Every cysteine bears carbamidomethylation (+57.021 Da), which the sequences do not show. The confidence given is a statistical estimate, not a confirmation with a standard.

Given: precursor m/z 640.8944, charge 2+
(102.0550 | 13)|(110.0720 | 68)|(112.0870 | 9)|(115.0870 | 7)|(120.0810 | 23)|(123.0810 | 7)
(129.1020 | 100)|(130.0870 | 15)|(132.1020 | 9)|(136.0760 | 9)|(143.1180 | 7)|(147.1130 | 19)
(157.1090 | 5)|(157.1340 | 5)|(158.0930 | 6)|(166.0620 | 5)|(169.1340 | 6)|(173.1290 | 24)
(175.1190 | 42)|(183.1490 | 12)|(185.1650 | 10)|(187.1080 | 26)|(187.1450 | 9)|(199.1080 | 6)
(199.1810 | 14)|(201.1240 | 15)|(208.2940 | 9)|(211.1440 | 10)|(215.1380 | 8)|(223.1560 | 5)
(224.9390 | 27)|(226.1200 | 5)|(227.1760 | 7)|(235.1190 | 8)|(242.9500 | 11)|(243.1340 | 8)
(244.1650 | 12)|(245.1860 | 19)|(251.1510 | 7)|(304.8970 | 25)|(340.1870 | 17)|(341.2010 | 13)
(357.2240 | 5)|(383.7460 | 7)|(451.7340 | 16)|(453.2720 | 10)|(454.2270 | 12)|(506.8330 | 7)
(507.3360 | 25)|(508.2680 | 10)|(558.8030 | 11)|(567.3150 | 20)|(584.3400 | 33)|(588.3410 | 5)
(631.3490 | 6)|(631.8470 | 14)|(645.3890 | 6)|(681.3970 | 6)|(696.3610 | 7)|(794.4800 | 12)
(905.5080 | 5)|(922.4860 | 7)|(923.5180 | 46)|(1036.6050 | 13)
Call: KVIENPLELLL (99%)
Modified residues: none | Calculated mass: 1279.7751 Da | Mass error: -0.7 ppm | Matched intensity: 26% | Organism: Neurospora crassa | Order not fixed by the main ion series: K1-N5
Fragment assignments: 102.0550 (immonium E); 132.1020 (y1); 211.1440 (b2-NH3); 227.1760 (y2-H2O); 245.1860 (y2); 340.1870 (int PLE); 341.2010 (b6(2+)); 453.2720 (b4-NH3); 454.2270 (int IENP); 567.3150 (b5-NH3); 584.3400 (b5); 681.3970 (b6); 794.4800 (b7); 905.5080 (b8-H2O); 923.5180 (b8); 1036.6050 (b9)

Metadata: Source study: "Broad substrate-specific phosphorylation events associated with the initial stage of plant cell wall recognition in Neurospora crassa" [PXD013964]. The sample was sourced from Neurospora crassa. Cleaved with trypsin. Spectra were acquired on Q Exactive.